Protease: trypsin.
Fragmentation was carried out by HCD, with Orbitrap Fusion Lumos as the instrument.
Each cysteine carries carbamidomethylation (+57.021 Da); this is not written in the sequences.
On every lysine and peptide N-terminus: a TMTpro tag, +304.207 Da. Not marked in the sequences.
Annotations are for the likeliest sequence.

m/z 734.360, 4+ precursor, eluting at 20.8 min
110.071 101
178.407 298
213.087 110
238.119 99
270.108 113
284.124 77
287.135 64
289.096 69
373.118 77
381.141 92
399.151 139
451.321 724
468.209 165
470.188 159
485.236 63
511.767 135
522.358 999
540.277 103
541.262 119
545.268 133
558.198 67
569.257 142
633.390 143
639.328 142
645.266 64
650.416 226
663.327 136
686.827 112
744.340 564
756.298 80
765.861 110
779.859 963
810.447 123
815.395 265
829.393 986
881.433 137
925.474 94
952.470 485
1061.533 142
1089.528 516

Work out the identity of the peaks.
451.32 y1 +K; 522.36 y2 +A; 650.42 y3 +Q; 810.45 y4 +C; 925.47 y5 +D; 511.77 y6 2+ +P; 540.28 y7 2+ +G; 639.33 y9 2+ +PT; 663.33 b3 +NED; 881.43 b5 +FA; 952.47 b6 +A; 1089.53 b7 +H; 545.27 b7 2+; 686.83 b10 2+ +PGE; 744.34 b11 2+ +D; 779.86 b12 2+ +A; 829.39 b13 2+ +V; 633.39 y3-NH3; 1061.53 y7-H2O; 213.09 int PD; 270.11 int GPD; 284.12 int PGE; 289.10 int CQ; 373.12 int PDC; 399.15 int PGED; 468.21 int PTGPD; 470.19 int PGEDA; 569.26 int PGEDAV; 110.07 H immonium

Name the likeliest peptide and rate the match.
NEDFAAHPGEDAVPTGPDCQAK [99%]

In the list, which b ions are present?
b3, b5, b6, b7, b10, b11, b12 and b13.

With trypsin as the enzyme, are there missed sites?
There are none.

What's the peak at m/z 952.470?
You are looking at b6 at m/z 952.470, which corresponds to the first 6 residues (NEDFAA), charge 1+.